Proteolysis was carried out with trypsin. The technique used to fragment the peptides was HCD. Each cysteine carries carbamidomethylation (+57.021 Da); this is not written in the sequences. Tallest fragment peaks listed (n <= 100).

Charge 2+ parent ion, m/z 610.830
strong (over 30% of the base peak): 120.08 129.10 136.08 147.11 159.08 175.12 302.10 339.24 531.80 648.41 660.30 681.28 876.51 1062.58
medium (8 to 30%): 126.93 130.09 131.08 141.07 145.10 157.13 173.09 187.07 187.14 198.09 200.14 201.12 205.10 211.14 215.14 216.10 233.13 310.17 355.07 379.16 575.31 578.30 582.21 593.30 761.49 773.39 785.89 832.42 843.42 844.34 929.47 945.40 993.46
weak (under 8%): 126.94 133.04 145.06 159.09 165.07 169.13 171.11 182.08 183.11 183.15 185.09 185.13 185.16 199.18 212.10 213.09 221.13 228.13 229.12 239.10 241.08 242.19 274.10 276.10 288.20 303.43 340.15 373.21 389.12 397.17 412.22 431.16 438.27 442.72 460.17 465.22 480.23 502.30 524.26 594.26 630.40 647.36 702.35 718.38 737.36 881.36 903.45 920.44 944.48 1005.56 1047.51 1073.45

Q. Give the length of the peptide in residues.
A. 11 residues in total.

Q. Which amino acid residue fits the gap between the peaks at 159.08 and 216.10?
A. A difference of 57.02 is observed; it matches glycine (G), residue mass 57.02.

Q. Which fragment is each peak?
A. 147.11 = y1 +K | 310.17 = y2 +Y | 438.27 = y3 +K | 648.41 = y5 +PL | 761.49 = y6 +L | 876.51 = y7 +D | 1005.56 = y8 +E | 1062.58 = y9 +G | 531.80 = y9 2+ | 575.31 = y10 2+ +S | 159.08 = b2 +AS | 216.10 = b3 +G | 460.17 = b5 +ED | 129.10 = y1-H2O | 130.09 = y1-NH3 | 141.07 = b2-H2O | 198.09 = b3-H2O | 131.08 = a2 | 274.10 = int. SGE | 302.10 = int. GED | 339.24 = int. PLK | 136.08 = imm(Y)

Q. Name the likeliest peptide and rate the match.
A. ASGEDLPLKYK
Confidence: near certain

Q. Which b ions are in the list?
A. b2, b3 and b5.

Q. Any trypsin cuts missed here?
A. 1 altogether: after K9.

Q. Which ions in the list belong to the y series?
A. y1, y2, y3, y5, y6, y7, y8, y9 and y10.